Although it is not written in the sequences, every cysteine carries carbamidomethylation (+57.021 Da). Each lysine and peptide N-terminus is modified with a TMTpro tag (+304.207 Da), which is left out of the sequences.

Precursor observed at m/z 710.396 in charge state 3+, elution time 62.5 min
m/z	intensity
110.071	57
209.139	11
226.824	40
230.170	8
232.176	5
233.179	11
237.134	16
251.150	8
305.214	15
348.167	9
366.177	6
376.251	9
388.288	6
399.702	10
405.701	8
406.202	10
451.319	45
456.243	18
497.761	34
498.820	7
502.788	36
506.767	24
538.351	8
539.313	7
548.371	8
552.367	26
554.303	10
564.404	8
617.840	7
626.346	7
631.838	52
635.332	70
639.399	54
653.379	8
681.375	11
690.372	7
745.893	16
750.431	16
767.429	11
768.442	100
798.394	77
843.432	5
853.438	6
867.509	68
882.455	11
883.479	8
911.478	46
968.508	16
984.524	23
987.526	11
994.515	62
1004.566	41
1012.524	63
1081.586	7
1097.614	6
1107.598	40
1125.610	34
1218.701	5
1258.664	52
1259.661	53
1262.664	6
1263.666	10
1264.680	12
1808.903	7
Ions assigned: 451.319 y1 +K, 552.367 y2 +T, 639.399 y3 +S, 768.442 y4 +E, 867.509 y5 +V, 1004.566 y6 +H, 502.788 y6++, 1218.701 y8 +TI, 376.251 b1 +A, 635.332 b4 +GSD, 798.394 b5 +Y, 911.478 b6 +L, 1012.524 b7 +T, 1125.610 b8 +I, 1262.664 b9 +H, 631.838 b9++, 681.375 b10++ +V, 745.893 b11++ +E, 750.431 y4-H2O, 994.515 b7-H2O, 1107.598 b8-H2O, 883.479 a6, 984.524 a7, 1097.614 a8, 209.139 int. HV-CO, 237.134 int. HV, 251.150 int. IH, 348.167 int. HVE-H2O, 366.177 int. HVE, 110.071 imm(H), 305.214 intact tag
Likeliest peptide: AGSDYLTIHVESTK - 99%
Theoretical neutral mass: 2128.1661 Da; Explained intensity: 70%; Protein match: Ribulose-phosphate 3-epimerase (rpe, Q6MJL8); Location: 79-92; Measured neutral mass: 2128.166 Da; Order not shown by the fragments: G2-D4

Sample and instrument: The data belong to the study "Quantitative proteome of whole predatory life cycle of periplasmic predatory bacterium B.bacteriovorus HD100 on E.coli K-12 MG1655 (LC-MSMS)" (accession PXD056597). Taxon: Bdellovibrio bacteriovorus HD100. Experimental condition: strain: HD100 and K-12 MG1655; material: cell pellet; genotype: wild type; medium: Ca/HEPES buffer. Digestion enzyme: trypsin. The mass spectrometer used for acquisition was Orbitrap Fusion Lumos.